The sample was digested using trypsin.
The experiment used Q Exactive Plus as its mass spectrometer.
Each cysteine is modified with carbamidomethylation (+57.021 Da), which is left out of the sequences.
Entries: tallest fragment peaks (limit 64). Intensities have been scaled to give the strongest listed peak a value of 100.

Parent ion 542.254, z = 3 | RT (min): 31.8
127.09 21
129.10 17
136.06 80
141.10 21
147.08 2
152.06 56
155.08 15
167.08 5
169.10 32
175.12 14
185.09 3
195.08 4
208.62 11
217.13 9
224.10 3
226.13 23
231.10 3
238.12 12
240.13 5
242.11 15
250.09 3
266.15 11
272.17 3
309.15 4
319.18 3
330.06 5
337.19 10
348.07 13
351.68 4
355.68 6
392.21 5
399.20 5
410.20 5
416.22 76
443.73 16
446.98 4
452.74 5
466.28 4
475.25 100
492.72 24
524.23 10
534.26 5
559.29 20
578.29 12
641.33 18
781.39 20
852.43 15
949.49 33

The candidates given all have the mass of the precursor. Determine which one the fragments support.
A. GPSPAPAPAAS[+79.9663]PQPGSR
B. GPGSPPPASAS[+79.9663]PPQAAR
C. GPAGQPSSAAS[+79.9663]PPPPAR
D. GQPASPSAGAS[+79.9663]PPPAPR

Best fit: A
Ion matches (b and y): 10 for A, 2 for B, 2 for C and 2 for D.

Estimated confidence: 99%
Annotated peaks: a(2) = 127.09, int. PA-CO = 141.10, b(2) = 155.08, int. PS-H2O = 167.08, int. PA = 169.10, y(1) = 175.12, int. PS = 185.09, y(4)++ = 208.62, b(3)-H2O = 224.10, int. APA = 240.13, b(3) = 242.11, int. PAP = 266.15, y(3) = 319.18, int. PAPA = 337.19, y(7)-H3PO4++ = 355.68, y(4)-NH3 = 399.20, b(5) = 410.20, y(4) = 416.22, y(10)-H3PO4++ = 475.25, y(10)++ = 524.23, y(12)-H3PO4++ = 559.29, b(7) = 578.29, y(6) = 641.33, y(8)-H3PO4 = 781.39, y(9)-H3PO4 = 852.43, y(10)-H3PO4 = 949.49